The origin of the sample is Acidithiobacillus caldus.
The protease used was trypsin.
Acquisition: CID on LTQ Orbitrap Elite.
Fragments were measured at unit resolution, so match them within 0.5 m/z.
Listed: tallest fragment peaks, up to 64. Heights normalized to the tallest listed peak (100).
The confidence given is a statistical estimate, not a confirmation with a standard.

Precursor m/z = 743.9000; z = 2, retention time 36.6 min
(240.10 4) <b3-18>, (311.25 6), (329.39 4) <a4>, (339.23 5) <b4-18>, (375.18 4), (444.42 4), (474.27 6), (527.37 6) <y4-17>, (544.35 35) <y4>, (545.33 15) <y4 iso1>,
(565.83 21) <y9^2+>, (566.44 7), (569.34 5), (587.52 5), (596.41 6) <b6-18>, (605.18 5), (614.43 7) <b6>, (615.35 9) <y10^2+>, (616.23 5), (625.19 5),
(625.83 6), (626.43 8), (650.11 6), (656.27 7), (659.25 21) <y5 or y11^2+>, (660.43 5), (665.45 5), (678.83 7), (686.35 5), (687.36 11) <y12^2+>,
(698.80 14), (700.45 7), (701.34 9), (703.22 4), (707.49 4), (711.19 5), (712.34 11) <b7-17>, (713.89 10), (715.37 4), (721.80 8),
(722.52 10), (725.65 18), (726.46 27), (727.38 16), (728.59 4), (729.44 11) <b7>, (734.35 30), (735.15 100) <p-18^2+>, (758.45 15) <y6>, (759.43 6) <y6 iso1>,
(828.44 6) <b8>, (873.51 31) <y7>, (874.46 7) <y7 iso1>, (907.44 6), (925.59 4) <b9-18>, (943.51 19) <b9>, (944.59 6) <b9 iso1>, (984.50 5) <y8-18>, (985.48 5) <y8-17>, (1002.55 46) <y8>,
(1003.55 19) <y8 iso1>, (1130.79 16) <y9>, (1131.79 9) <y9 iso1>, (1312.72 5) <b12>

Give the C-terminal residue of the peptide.
Arginine [R].

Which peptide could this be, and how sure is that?
1) LGSVKEDVDQQLR [almost certain]